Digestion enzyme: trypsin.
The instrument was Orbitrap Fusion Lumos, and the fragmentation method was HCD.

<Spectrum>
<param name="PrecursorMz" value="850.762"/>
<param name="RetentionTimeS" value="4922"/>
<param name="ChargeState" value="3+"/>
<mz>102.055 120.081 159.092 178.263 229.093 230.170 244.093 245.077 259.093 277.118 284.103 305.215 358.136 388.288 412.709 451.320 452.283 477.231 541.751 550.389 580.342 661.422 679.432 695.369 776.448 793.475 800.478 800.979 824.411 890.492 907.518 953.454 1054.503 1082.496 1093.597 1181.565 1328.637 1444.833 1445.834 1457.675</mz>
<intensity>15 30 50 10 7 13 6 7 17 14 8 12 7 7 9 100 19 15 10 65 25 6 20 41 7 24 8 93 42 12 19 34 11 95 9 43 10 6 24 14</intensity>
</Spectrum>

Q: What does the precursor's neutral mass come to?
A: It is 2549.264 Da, since (m/z − 1.00728) × 3 gives that value.

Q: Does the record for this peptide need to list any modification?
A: Yes (a TMTpro tag on the N-terminus and a TMTpro tag on K15).

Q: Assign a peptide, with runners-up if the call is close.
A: {"(tmtpro)-FQDEEEVFEWNNEVK(tmtpro)": "high, 99%"}

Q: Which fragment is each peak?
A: [(451.320, "y_1"), (550.389, "y_2"), (679.432, "y_3"), (793.475, "y_4"), (907.518, "y_5"), (1093.597, "y_6"), (452.283, "b_1"), (580.342, "b_2"), (695.369, "b_3"), (824.411, "b_4"), (953.454, "b_5"), (1082.496, "b_6"), (1181.565, "b_7"), (1328.637, "b_8"), (1457.675, "b_9"), (661.422, "y_3-H2O"), (776.448, "y_4-NH3"), (890.492, "y_5-NH3"), (1054.503, "a_6"), (229.093, "int. NN"), (244.093, "int. QD"), (245.077, "int. DE"), (259.093, "int. EE"), (277.118, "int. FE"), (358.136, "int. NNE"), (102.055, "imm. E"), (120.081, "imm. F"), (159.092, "imm. W"), (305.215, "whole tag")]

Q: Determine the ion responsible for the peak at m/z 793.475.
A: Ion: y_4. m/z: 793.475. Corresponds to the last 4 residues (NEVK), charge 1+.

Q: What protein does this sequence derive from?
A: Alpha-aminoadipic semialdehyde dehydrogenase (Aldh7a1, Q9DBF1), residues 438 to 452.

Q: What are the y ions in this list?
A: y1, y2, y3, y4, y5 and y6.